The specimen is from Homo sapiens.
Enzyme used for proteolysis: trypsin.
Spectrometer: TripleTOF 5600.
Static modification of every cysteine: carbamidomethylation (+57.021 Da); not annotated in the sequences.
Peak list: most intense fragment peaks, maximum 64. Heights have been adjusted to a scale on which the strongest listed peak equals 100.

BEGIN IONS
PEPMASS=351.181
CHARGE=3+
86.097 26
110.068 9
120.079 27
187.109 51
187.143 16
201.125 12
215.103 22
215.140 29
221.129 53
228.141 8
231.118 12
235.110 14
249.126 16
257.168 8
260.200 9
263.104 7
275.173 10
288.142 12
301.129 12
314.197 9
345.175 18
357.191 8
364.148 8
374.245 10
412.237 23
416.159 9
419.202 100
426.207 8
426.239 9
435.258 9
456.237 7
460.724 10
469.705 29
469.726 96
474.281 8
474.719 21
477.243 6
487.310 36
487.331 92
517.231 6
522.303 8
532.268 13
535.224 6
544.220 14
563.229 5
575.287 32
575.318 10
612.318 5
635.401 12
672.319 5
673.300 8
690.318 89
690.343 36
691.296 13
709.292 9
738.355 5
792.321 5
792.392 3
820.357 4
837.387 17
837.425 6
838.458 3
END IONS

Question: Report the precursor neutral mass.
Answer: With 1.00728 as the proton mass, (m/z − 1.00728) × 3 = 1050.521 Da.

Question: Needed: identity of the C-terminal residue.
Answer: Residue: lysine (K).

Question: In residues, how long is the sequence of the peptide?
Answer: Residues: 8.

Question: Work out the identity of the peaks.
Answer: 419.202 y6++, 469.726 y7++, 690.318 y5+, 221.129 internal TF-CO, 575.287 y4+, 215.140 b2+, 120.079 imm. F, 86.097 imm. L/I, 412.237 y3+, 345.175 prec-H2O+++, 837.387 y6+, 249.126 internal TF, 187.143 a2+, 235.110 internal FD-CO, 544.220 internal DYHQ, 301.129 internal YH, 275.173 y2+, 460.724 y7-H2O++, 110.068 imm. H, 416.159 internal DYH, 673.300 y5-NH3+, 263.104 internal FD, 477.243 b4+, 563.229 internal FDYH, 672.319 y5-H2O+, 820.357 y6-NH3+

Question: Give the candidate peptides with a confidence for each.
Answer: LTFDYHQK
Estimated probability: 90%

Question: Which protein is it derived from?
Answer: NudC domain-containing protein 3 (NUDCD3, Q8IVD9), residues 308 to 315.